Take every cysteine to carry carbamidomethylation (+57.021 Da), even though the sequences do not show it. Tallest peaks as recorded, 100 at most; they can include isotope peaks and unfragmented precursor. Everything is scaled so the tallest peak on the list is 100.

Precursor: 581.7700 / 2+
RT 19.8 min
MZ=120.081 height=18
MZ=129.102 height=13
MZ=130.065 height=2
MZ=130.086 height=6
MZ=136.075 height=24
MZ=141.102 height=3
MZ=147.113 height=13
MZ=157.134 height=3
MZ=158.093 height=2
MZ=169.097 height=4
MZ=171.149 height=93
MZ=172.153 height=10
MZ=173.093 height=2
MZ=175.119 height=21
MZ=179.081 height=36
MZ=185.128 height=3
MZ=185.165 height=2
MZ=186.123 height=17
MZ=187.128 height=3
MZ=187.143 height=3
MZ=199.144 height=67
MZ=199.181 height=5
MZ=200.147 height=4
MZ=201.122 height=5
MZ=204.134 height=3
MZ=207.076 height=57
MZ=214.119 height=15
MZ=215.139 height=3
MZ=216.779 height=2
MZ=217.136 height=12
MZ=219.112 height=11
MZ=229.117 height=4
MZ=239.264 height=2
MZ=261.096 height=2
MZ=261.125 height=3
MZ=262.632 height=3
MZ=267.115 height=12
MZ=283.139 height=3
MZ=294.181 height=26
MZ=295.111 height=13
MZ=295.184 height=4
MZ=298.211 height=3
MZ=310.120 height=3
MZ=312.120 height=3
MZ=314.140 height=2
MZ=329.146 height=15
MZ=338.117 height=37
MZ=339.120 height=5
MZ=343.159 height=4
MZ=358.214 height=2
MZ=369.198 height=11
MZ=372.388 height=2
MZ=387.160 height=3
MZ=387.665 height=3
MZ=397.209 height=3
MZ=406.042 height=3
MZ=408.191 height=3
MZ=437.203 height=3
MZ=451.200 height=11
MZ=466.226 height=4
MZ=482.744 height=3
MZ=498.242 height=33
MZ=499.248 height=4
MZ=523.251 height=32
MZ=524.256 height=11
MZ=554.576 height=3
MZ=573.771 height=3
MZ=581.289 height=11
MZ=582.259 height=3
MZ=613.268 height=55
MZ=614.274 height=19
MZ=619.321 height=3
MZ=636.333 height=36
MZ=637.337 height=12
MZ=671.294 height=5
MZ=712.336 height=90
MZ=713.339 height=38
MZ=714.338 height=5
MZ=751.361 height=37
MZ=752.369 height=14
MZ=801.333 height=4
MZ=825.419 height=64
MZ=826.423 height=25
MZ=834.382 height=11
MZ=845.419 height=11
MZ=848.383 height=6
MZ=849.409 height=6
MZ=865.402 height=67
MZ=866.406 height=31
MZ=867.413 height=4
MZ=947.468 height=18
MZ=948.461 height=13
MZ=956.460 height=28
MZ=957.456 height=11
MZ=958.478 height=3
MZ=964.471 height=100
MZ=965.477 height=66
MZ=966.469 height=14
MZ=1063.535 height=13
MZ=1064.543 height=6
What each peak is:
175.12 y1 +R
369.20 y3 +GH
498.24 y4 +E
613.27 y5 +D
712.34 y6 +V
825.42 y7 +I
956.46 y8 +M
207.08 b1 +(carb)-Y
338.12 b2 +M
451.20 b3 +I
158.09 y1-NH3
179.08 a1
310.12 a2
136.08 Imm-Y
339.12 b2 iso1
499.25 y4 iso1
614.27 y5 iso1
713.34 y6 iso1
714.34 y6 iso2
826.42 y7 iso1
957.46 y8 iso1
Rank 1: (carb)-YMIVDEGHR
Confidence: firm, 99%
Mods: carbamylation on the N-terminus | Elemental formula: C49H75N15O16S | Theoretical neutral mass: 1161.5237 Da | Error: +1.5 ppm | Explained intensity: 37% | Neutral mass: 1161.525 Da | Order taken from the database: G7-H8

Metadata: The analysed material came from Homo sapiens. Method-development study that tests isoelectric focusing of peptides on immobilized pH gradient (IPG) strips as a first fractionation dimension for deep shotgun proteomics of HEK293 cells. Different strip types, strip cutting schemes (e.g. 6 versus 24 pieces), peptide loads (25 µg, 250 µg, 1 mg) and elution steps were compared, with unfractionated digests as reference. Recorded for this sample: run type: fraction series; strain: HEK293; material: cells; fraction: 06. The protease here was trypsin. MS/MS fragmentation: HCD.